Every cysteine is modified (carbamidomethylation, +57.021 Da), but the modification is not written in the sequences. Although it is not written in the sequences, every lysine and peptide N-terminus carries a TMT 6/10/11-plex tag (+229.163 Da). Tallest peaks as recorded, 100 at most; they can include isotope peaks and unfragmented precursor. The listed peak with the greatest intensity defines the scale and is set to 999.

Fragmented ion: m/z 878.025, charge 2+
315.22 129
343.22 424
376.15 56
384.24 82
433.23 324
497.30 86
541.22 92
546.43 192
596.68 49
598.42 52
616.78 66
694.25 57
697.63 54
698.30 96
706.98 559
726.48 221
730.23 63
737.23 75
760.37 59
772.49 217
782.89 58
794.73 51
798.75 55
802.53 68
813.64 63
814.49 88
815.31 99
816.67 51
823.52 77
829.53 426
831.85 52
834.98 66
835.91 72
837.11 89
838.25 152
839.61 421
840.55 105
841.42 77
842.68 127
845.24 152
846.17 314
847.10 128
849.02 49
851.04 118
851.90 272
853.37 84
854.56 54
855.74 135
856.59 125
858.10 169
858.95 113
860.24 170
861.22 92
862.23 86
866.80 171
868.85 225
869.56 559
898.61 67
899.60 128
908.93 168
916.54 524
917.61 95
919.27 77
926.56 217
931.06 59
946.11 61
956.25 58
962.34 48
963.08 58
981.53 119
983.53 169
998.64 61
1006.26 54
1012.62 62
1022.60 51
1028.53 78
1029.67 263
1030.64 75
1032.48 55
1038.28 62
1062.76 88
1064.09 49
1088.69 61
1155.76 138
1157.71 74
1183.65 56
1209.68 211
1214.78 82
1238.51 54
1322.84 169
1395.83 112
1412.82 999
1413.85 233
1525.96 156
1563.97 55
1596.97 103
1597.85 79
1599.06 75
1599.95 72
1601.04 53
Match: no peptide assigned

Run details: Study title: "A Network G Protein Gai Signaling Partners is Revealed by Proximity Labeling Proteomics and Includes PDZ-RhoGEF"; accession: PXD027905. The sample was obtained from Homo sapiens. Digested with trypsin. Data were collected with CID fragmentation on Orbitrap Fusion. Fragment masses are of low resolution, good to about 0.5 m/z.